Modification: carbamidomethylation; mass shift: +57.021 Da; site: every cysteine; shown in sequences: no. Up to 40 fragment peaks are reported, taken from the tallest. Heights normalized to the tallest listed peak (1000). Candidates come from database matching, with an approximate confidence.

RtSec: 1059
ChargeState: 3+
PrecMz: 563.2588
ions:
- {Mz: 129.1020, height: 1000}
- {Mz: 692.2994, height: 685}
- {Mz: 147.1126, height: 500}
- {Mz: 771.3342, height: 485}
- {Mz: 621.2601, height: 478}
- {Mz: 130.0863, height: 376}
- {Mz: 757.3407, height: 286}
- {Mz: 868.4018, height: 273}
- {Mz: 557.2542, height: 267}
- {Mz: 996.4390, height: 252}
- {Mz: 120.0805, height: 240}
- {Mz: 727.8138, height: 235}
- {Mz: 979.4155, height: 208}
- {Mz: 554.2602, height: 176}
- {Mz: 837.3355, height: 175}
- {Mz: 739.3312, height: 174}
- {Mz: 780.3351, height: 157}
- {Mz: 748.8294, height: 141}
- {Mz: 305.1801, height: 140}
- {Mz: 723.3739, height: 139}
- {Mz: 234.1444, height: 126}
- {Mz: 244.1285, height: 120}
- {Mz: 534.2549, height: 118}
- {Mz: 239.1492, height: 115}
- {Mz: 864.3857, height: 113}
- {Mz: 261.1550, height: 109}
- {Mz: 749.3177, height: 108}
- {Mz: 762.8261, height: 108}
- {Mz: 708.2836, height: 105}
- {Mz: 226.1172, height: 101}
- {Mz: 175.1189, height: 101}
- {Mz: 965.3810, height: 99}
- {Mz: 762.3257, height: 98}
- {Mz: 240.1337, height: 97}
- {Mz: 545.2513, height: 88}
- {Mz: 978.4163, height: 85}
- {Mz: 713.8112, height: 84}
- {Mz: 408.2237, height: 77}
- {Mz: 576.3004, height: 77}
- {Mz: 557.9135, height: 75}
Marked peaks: y1 147.1126, y2 234.1444, y3 305.1801, y5 576.3004, y6 723.3739, y9^2 534.2549, b5 621.2601, b6 708.2836, b7 837.3355, b8 965.3810, b11^2 692.2994, b12^2 727.8138, b13^2 771.3342, y1-18 129.1020, y1-17 130.0863, y13-18^2 757.3407, b13-18^2 762.3257, b13-17^2 762.8261, prec-18^3 557.2542, Imm-F 120.0805
Possible peptides:
1) RYGEDSEQFRDASK: 0.99
Formula: C70H106N22O27 | Monoisotopic mass: 1686.7598 Da | Precursor mass error: -3.1 ppm | Bond coverage: 8 of 13 | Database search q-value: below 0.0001 | Measured neutral mass: 1686.755 Da

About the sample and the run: The study's record names Homo sapiens and Mus musculus. Recorded for this sample: strain: C57BL/6; material: cerebellum; genotype: wild type; extract: whole tissue lysate (8 M urea); method: Orbitrap Exploris 480. Proteins were proteolysed with trypsin. Precursor fragmentation: HCD.